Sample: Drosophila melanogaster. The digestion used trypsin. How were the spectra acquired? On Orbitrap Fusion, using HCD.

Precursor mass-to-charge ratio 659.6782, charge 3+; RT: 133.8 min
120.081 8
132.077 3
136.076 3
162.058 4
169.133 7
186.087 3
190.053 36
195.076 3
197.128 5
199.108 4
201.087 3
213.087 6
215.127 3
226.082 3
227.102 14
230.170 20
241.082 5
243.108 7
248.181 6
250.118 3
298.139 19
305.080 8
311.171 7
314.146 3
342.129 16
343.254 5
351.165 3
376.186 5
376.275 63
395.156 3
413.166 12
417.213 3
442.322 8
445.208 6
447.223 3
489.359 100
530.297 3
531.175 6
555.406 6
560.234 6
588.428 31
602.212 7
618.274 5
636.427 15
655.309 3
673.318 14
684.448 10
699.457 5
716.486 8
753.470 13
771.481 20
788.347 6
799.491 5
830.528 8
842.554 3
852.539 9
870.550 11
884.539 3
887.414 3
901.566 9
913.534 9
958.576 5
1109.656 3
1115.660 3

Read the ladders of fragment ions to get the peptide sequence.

Since the precursor at m/z 659.6782 has charge 3+, its neutral mass is 1976.013 Da.

Beginning at water plus a proton (19.018), read the y ions from the C-terminus:
y1 376.275: +357.257 = K(+229.16)
y2 489.359: +113.084 = L/I
y3 588.428: +99.069 = V
y4 716.486: +128.058 = Q
y5 830.528: +114.042 = N
y6 901.566: +71.038 = A
y8 1115.660: +214.094 = tentatively D + V, order unknown
Remainder from the last y ion to MH+: 861.36 = a gap (residues unknown)

b ions: N-terminus first, starting mass one proton (1.007):
b1 190.053: +189.046 = M(+15.99) with the terminal +42.01
b2 305.080: +115.027 = D
b4 531.175: +226.095 = tentatively E + P, order unknown
b5 602.212: +71.037 = A

From b 602.212, y 1115.660 and the neutral mass: 260.16 = tentatively F + L/I, order unknown

From these steps alone: (+42.01)-M(+15.99)D<gap 226.095>A<gap 260.16><gap 214.094>ANQVLK(+229.16). Each L may be isoleucine.

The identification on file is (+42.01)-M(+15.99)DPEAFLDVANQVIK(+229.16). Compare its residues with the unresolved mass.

- PE: calculated 226.095, observed 226.095
- FL: calculated 260.152, observed 260.16
- DV: calculated 214.095, observed 214.094
Its calculated mass is 1976.013 Da, and the precursor gives 1976.013.

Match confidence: 0.99
Interpreted peaks:
376.275 y1
489.359 y2
588.428 y3
716.486 y4
830.528 y5
901.566 y6
1115.660 y8
190.053 b1
305.080 b2
531.175 b4
602.212 b5
699.457 y4-NH3
884.539 y6-NH3
241.082 b2-CH4SO
162.058 a1
186.087 int AN
199.108 int PE-CO
201.087 int EA
213.087 int DP
227.102 int PE
243.108 int NQ
298.139 int PEA
314.146 int ANQ
342.129 int DPE
376.186 int FLD
413.166 int DPEA
445.208 int PEAF
447.223 int AFLD
673.318 int PEAFLD
120.081 F immonium
230.170 tag ion